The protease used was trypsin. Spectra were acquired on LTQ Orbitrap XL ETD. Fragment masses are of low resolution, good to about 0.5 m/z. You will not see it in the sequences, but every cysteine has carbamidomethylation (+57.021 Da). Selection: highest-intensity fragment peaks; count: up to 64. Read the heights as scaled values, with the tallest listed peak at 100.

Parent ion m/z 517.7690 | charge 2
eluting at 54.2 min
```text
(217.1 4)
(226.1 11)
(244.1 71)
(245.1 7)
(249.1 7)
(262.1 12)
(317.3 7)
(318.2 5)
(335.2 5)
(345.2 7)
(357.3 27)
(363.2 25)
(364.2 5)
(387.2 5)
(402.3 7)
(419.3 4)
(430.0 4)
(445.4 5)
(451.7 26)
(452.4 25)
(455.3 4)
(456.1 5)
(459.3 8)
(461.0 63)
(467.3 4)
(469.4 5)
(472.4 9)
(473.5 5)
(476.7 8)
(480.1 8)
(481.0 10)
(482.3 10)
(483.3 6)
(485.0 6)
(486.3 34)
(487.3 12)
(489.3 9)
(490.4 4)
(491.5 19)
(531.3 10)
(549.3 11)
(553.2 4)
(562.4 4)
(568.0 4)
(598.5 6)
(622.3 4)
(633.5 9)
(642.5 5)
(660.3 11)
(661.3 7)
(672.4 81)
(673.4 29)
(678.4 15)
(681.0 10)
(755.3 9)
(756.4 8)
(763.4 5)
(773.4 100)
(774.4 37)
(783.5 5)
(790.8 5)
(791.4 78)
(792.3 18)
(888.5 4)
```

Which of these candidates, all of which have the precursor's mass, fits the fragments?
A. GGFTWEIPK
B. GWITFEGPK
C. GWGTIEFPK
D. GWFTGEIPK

A; GGFTWEIPK. Ion types: b and y; matched: 14 for A, 7 for B, 7 for C and 8 for D.

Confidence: very high, 99%
Fragment assignments: y2 +PK = 244.1; y3 +I = 357.3; y4 +E = 486.3; y5 +W = 672.4; y6 +T = 773.4; y6 2+ = 387.2; y7 2+ +F = 461.0; y8 2+ +G = 489.3; b3 +GGF = 262.1; b4 +T = 363.2; b5 +W = 549.3; b6 +E = 678.4; b7 +I = 791.4; b8 +P = 888.5; y2-H2O = 226.1; y7-H2O 2+ = 451.7; b4-H2O = 345.2; b5-H2O = 531.3; b6-H2O = 660.3; b4 isotope = 364.2; y4 isotope = 487.3; y5 isotope = 673.4; y6 isotope = 774.4; b7 isotope = 792.3